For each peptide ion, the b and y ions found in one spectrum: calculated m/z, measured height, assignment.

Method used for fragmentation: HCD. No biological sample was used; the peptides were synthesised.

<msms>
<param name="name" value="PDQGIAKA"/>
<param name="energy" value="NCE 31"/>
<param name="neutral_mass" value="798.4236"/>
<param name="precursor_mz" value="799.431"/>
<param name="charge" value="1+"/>
<mz>710.383 702.378 587.351 582.288 511.251 459.293 402.271 398.167 341.146 289.187 218.150 213.087</mz>
<i>35 8 36 53 69 24 8 100 57 12 9 18</i>
<assignment>"b7+" "y7+" "y6+" "b6+" "b5+" "y5+" "y4+" "b4+" "b3+" "y3+" "y2+" "b2+"</assignment>
</msms>

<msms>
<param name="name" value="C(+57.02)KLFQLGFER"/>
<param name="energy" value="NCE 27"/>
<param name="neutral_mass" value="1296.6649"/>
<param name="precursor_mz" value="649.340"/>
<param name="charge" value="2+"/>
<mz>1009.547 896.462 790.428 749.394 677.344 621.336 569.324 549.285 508.251 451.230 402.217 304.162 289.133 175.119</mz>
<i>100 91 11 37 6 40 14 11 34 5 49 8 44 19</i>
<assignment>"y8+" "y7+" "b6+" "y6+" "b5+" "y5+" "y9++" "b4+" "y4+" "y3+" "b3+" "y2+" "b2+" "y1+"</assignment>
</msms>

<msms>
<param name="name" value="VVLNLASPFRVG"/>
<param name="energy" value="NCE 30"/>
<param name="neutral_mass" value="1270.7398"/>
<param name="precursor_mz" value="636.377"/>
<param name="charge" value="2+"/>
<mz>1172.679 1073.610 960.526 846.483 733.399 662.362 610.392 575.330 539.355 537.309 478.277 426.271 331.685 331.209 312.228 199.144</mz>
<i>3 42 50 33 100 65 2 38 10 2 2 17 2 3 13 60</i>
<assignment>"y11+" "y10+" "y9+" "y8+" "y7+" "y6+" "b6+" "y5+" "b5+" "y10++" "y4+" "b4+" "y6++" "y3+" "b3+" "b2+"</assignment>
</msms>